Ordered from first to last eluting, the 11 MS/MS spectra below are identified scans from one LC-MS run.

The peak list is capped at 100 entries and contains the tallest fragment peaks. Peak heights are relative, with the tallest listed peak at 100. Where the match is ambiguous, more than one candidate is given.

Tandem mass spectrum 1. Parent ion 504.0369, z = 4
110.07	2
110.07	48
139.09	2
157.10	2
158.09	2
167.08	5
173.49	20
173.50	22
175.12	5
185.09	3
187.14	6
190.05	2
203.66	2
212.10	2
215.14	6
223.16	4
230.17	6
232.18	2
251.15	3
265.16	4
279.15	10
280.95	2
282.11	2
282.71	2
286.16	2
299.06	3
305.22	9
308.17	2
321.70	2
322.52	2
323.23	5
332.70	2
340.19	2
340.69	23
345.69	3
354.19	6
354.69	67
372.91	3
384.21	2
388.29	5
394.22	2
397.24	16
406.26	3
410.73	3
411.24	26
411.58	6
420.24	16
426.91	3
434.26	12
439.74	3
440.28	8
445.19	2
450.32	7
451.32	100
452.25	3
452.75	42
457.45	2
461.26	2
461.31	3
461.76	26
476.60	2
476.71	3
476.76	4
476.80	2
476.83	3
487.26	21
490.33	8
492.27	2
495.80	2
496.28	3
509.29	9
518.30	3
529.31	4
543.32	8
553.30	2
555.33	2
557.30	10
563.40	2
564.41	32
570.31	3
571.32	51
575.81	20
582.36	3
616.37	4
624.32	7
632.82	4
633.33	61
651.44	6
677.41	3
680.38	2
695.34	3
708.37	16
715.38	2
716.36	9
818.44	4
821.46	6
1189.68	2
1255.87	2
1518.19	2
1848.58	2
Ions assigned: 451.32 y1+ | 564.41 y2+ | 282.71 y2++ | 651.44 y3+ | 434.26 b1+ | 571.32 b2+ | 286.16 b2++ | 708.37 b3+ | 354.69 b3++ | 821.46 b4+ | 411.24 b4++ | 461.76 b5++ | 308.17 b5+++ | 518.30 b6++ | 575.81 b7++ | 384.21 b7+++ | 633.33 b8++ | 553.30 b2-H2O+ | 345.69 b3-H2O++ | 452.75 b5-H2O++ | 509.29 b6-H2O++ | 624.32 b8-H2O++ | 716.36 b10-H2O++ | 406.26 a1+ | 543.32 a2+ | 680.38 a3+ | 157.10 internal-PS-CO | 167.08 internal-PS-H2O | 185.09 internal-PS | 187.14 internal-IT-CO | 215.14 internal-IT | 223.16 internal-HI-CO | 251.15 internal-HI | 445.19 internal-TIDD | 110.07 H immonium | 305.22 cleaved tag
Proposed sequence: (tmtpro)-EHHITIDDPSLK(tmtpro)
Conf.: 99%
Bonds covered: 11 of 11 | From protein: Protein mono-ADP-ribosyltransferase PARP3 (Parp3, Q3ULW8) | Observed mass: 2012.118 Da

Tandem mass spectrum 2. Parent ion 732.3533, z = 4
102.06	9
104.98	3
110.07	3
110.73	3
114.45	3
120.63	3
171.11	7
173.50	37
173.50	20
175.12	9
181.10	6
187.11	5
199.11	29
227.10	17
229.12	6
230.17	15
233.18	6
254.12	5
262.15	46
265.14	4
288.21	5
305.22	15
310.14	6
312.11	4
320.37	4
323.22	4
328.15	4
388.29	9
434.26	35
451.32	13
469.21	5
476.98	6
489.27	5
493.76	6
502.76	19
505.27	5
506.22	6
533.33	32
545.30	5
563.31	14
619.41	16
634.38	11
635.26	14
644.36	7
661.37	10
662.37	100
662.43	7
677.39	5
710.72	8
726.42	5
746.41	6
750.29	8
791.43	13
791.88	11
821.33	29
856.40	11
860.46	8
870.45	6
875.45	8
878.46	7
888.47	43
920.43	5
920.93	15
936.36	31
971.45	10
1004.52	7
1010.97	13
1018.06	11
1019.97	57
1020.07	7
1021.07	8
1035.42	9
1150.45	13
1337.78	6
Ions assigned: 175.12 y1+ | 262.15 y2+ | 506.22 y4+ | 635.26 y5+ | 750.29 y6+ | 821.33 y7+ | 936.36 y8+ | 1035.42 y9+ | 1150.45 y10+ | 791.88 y11++ | 856.40 y12++ | 920.93 y13++ | 971.45 y14++ | 1019.97 y15++ | 434.26 b1+ | 533.33 b2+ | 662.37 b3+ | 888.47 b5+ | 1010.97 y15-H2O++ | 644.36 b3-H2O+ | 870.45 b5-H2O+ | 634.38 a3+ | 171.11 internal-PT-CO | 181.10 internal-PT-H2O | 199.11 internal-PT | 227.10 internal-EP | 229.12 internal-VE | 1004.52 internal-PTEEK(tmtpro)D | 102.06 E immonium | 305.22 cleaved tag
Proposed sequence: (tmtpro)-EVEPEPTEEK(tmtpro)DVDADEEDSR
Conf.: 99%
Bonds covered: 17 of 19 | From protein: Eukaryotic translation initiation factor 2 subunit 2 (Eif2s2, Q99L45) | Observed mass: 2925.384 Da

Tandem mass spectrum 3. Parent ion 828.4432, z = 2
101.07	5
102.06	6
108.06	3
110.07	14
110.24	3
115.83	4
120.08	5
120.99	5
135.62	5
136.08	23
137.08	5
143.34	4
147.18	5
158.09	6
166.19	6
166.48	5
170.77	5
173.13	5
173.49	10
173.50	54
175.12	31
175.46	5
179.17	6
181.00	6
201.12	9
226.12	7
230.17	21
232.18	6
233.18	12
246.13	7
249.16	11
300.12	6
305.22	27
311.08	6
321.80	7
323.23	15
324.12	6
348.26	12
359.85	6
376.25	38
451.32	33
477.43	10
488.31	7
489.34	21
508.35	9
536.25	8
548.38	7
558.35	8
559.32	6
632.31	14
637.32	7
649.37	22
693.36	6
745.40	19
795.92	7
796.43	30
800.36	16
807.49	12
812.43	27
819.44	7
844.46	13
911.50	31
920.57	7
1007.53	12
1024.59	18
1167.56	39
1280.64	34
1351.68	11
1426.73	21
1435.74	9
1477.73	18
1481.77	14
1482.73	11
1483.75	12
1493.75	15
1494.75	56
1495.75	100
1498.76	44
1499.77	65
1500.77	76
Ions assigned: 175.12 y1+ | 632.31 y6+ | 745.40 y7+ | 844.46 y8+ | 1007.53 y9+ | 1167.56 y10+ | 1280.64 y11+ | 376.25 b1+ | 489.34 b2+ | 649.37 b3+ | 812.43 b4+ | 911.50 b5+ | 1024.59 b6+ | 1481.77 b11+ | 158.09 y1-NH3+ | 348.26 a1+ | 819.44 parent-H2O++ | 536.25 internal-LC(cam)YV | 101.07 Q immonium | 136.08 Y immonium | 305.22 cleaved tag | 137.08 Y immonium M+1
Proposed sequence: (tmtpro)-ALC(cam)YVISGQGQR
Conf.: 99%
Bonds covered: 7 of 11 | From protein: Microtubule-associated protein 1S (Map1s, Q8C052) | Observed mass: 1654.872 Da

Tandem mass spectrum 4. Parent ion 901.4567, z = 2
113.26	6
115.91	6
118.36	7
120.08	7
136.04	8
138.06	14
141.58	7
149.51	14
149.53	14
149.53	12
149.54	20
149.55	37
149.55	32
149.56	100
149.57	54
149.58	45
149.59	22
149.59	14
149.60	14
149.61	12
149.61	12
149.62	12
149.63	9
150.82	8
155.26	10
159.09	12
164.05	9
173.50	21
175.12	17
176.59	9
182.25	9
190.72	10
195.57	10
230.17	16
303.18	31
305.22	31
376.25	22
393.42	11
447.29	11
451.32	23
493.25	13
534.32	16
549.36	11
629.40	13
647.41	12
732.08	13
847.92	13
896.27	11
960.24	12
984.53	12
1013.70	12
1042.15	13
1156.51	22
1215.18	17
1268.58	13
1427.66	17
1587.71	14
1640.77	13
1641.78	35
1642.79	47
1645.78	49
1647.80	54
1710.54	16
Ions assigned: 175.12 y1+ | 303.18 y2+ | 1268.58 y10+ | 376.25 b1+ | 447.29 b2+ | 534.32 b3+ | 647.41 b4+ | 984.53 b7+ | 629.40 b4-H2O+ | 159.09 W immonium | 305.22 cleaved tag
Proposed sequence: (tmtpro)-AASIYSSWAEEQR
Conf.: 90%
Bonds covered: 7 of 12 | From protein: Golgi-specific brefeldin A-resistance guanine nucleotide exchange factor 1 (Gbf1, Q6DFZ1) | Observed mass: 1800.899 Da

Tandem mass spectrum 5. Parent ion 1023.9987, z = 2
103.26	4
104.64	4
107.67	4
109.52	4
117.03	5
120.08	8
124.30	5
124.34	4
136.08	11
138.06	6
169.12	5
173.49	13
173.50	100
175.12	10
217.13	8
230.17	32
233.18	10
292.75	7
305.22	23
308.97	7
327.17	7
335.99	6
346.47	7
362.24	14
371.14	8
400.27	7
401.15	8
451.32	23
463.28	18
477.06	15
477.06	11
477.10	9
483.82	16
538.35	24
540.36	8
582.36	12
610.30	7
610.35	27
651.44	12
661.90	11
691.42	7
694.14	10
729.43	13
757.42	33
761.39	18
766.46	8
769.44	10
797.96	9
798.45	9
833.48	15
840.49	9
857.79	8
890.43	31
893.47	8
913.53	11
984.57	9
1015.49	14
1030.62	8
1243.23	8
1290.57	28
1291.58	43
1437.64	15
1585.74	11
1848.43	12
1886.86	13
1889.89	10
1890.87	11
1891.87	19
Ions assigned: 175.12 y1+ | 761.39 y8+ | 890.43 y9+ | 1290.57 y13+ | 1437.64 y14+ | 362.24 b1+ | 463.28 b2+ | 610.35 b3+ | 757.42 b4+ | 582.36 a3+ | 729.43 a4+ | 1015.49 parent-NH3++ | 401.15 internal-PMGD | 120.08 F immonium | 305.22 cleaved tag | 1291.58 y13+ M+1
Proposed sequence: (tmtpro)-GTFFPMGDEGASSQVGR
Conf.: 90%
Bonds covered: 7 of 16 | From protein: Protein deacetylase HDAC6 (Hdac6, Q9Z2V5) | Observed mass: 2045.983 Da

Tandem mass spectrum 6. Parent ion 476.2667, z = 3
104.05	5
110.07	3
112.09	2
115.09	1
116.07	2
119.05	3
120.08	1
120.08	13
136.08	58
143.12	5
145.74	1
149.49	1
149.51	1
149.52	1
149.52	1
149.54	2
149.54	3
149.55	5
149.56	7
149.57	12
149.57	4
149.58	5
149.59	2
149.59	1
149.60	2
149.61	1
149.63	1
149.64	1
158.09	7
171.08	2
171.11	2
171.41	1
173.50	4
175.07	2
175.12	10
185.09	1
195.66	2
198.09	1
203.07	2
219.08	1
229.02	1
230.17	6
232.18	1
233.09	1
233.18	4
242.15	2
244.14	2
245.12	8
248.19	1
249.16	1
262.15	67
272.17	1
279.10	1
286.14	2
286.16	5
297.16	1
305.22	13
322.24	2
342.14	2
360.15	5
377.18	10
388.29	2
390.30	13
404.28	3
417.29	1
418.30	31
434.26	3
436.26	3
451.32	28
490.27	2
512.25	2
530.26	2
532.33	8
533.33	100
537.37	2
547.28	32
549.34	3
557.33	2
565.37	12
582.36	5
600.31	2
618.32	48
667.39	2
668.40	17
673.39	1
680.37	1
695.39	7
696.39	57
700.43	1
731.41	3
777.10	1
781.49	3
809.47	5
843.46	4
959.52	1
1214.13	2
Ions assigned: 175.12 y1+ | 262.15 y2+ | 377.18 y3+ | 490.27 y4+ | 547.28 y5+ | 618.32 y6+ | 731.41 y7+ | 418.30 b1+ | 533.33 b2+ | 696.39 b3+ | 809.47 b4+ | 158.09 y1-NH3+ | 244.14 y2-H2O+ | 245.12 y2-NH3+ | 360.15 y3-NH3+ | 530.26 y5-NH3+ | 600.31 y6-H2O+ | 390.30 a1+ | 668.40 a3+ | 781.49 a4+ | 143.12 internal-GL-CO | 171.11 internal-GL | 175.07 internal-DS-CO | 203.07 internal-DS | 242.15 internal-IAG | 279.10 internal-DY | 286.14 internal-GLD | 112.09 R-NH3 immonium | 136.08 Y immonium | 305.22 cleaved tag
Proposed sequence: (tmtpro)-IDYIAGLDSR
Conf.: 99%
Bonds covered: 9 of 9 | From protein: Adenine phosphoribosyltransferase (Aprt, P08030) | Observed mass: 1425.778 Da

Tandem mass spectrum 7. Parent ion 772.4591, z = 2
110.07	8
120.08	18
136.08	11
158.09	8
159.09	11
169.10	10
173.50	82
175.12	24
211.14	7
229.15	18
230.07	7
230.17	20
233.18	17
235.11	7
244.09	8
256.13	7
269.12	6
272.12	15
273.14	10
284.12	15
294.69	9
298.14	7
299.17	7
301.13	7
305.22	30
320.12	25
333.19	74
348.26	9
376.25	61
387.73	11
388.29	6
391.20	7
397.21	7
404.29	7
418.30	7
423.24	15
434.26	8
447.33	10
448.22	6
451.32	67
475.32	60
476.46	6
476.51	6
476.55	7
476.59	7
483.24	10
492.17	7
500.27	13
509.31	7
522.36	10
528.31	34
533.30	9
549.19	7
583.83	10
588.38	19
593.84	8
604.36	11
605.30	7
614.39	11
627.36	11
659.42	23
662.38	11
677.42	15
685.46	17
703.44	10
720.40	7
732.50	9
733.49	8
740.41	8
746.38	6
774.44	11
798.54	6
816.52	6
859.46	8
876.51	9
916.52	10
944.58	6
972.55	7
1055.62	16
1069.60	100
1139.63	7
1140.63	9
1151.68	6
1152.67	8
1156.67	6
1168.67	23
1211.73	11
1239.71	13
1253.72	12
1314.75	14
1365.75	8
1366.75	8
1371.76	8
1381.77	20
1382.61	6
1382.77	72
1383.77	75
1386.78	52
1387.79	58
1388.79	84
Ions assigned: 175.12 y1+ | 333.19 y3+ | 448.22 y4+ | 746.38 y7+ | 859.46 y8+ | 972.55 y9+ | 1069.60 y10+ | 1168.67 y11+ | 376.25 b1+ | 475.32 b2+ | 685.46 b4+ | 798.54 b5+ | 1211.73 b9+ | 158.09 y1-NH3+ | 348.26 a1+ | 447.33 a2+ | 299.17 internal-INA | 509.31 internal-PLINA | 305.22 cleaved tag
Proposed sequence: (tmtpro)-AVPLINAIDTGR
Conf.: 99%
Bonds covered: 8 of 11 | From protein: COMM domain-containing protein 10 (Commd10, Q8JZY2) | Observed mass: 1542.904 Da

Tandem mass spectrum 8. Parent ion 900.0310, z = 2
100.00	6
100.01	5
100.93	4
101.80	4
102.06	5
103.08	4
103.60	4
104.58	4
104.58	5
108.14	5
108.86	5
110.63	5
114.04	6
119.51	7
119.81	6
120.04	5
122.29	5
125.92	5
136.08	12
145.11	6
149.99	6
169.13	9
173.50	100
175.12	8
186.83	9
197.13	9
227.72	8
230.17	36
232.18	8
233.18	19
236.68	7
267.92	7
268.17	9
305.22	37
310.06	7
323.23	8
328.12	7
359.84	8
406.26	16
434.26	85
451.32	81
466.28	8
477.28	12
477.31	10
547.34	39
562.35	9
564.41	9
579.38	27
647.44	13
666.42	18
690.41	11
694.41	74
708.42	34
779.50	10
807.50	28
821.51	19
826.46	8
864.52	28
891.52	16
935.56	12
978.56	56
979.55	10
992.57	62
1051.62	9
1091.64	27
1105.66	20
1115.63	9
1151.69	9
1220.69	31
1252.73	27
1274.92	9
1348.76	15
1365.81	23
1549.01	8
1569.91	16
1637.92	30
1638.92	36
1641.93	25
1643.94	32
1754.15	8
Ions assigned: 451.32 y1+ | 579.38 y2+ | 708.42 y3+ | 821.51 y4+ | 935.56 y5+ | 992.57 y6+ | 1105.66 y7+ | 1252.73 y8+ | 1365.81 y9+ | 434.26 b1+ | 547.34 b2+ | 694.41 b3+ | 807.50 b4+ | 864.52 b5+ | 978.56 b6+ | 1091.64 b7+ | 1220.69 b8+ | 1348.76 b9+ | 562.35 y2-NH3+ | 690.41 y3-H2O+ | 406.26 a1+ | 666.42 a3+ | 779.50 a4+ | 891.52 parent-NH3++ | 102.06 E immonium | 305.22 cleaved tag
Proposed sequence: (tmtpro)-ELFLGNIEQK(tmtpro)
Conf.: 99%
Bonds covered: 9 of 9 | From protein: Complex I assembly factor ACAD9, mitochondrial (Acad9, Q8JZN5) | Observed mass: 1798.047 Da

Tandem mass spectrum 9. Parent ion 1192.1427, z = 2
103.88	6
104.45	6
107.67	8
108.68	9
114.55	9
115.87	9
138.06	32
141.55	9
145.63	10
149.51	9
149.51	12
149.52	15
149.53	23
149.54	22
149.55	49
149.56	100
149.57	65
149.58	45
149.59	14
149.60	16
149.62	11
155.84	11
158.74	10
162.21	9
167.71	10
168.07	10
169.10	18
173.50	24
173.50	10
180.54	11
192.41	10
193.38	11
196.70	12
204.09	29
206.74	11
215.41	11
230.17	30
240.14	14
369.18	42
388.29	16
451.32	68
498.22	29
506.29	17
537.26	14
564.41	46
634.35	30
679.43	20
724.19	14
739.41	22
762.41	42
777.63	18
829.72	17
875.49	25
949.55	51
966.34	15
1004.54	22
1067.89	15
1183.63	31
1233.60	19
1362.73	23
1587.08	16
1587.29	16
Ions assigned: 451.32 y1+ | 564.41 y2+ | 679.43 y3+ | 506.29 b2+ | 634.35 b3+ | 762.41 b4+ | 875.49 b5+ | 1004.54 b6+ | 1233.60 b8+ | 1362.73 y9-NH3+ | 1183.63 parent-NH3++
Proposed sequence: (tmtpro)-SNQQLENDLNLMDIK(tmtpro)
Conf.: 99%
Bonds covered: 9 of 14 | From protein: Ras GTPase-activating-like protein IQGAP1 (Iqgap1, Q9JKF1) | Observed mass: 2382.271 Da

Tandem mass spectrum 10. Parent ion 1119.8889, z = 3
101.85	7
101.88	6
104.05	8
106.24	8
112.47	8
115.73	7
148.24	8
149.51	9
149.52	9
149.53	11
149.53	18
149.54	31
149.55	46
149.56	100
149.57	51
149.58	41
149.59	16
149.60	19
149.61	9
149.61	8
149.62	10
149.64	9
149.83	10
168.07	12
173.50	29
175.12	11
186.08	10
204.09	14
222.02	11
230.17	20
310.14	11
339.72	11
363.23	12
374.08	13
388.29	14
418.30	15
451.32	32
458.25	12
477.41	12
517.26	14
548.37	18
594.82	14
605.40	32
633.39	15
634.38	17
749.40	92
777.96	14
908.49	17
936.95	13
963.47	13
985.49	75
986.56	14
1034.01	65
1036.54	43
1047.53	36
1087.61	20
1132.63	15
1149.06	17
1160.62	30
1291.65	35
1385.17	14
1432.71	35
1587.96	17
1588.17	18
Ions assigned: 175.12 y1+ | 908.49 y8+ | 1036.54 y9+ | 1432.71 y13+ | 936.95 y17++ | 985.49 y18++ | 1034.01 y19++ | 634.38 b3+ | 749.40 b4+ | 1047.53 b7+ | 1160.62 b8+ | 1291.65 b9+ | 1132.63 a8+ | 104.05 M immonium
Proposed sequence: (tmtpro)-ESLDPSNLMPPPNQTPSPDQPFTLSTSR
Conf.: 90%
Bonds covered: 11 of 27 | From protein: Holocytochrome c-type synthase (Hccs, P53702) | Observed mass: 3356.645 Da

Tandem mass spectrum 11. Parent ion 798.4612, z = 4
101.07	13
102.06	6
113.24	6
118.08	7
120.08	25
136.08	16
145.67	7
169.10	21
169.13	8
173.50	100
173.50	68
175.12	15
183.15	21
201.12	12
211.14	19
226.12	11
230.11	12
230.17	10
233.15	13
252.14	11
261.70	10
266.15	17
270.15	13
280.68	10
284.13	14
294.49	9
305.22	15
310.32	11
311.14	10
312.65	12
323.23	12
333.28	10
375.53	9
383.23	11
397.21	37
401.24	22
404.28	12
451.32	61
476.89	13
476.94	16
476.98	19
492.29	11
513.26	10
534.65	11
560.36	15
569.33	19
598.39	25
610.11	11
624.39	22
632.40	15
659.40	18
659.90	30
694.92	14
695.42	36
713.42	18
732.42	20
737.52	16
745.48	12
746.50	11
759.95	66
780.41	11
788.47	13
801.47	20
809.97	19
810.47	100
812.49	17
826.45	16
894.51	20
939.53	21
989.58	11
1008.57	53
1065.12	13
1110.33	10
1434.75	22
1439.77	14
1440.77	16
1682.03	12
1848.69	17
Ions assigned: 233.15 y2+ | 401.24 y4+ | 569.33 y6+ | 737.52 b1+ | 560.36 b5++ | 624.39 b6++ | 659.90 b7++ | 695.42 b8++ | 759.95 b9++ | 810.47 b10++ | 894.51 b12++ | 1008.57 b14++ | 1065.12 b15++ | 383.23 y4-H2O+ | 801.47 b10-H2O++ | 252.14 internal-TPA-H2O | 266.15 internal-PAP | 270.15 internal-TPA | 397.21 internal-PALD | 101.07 Q immonium | 102.06 E immonium | 305.22 cleaved tag
Proposed sequence: (tmtpro)-K(tmtpro)PSPTQAAETPALDLPLPSVPAPATL
Conf.: 99%
Bonds covered: 13 of 25 | From protein: Negative elongation factor B (Nelfb, Q8C4Y3) | Observed mass: 3189.816 Da

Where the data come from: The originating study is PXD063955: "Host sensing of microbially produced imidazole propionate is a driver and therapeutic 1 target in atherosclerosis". Sample: Mus musculus. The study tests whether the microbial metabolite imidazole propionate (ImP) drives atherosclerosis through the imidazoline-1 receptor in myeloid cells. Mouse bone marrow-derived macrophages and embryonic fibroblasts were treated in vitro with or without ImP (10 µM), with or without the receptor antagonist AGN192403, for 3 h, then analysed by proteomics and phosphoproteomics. Digestion protease: trypsin. Instrument used: Orbitrap Fusion. Fragmentation used: HCD.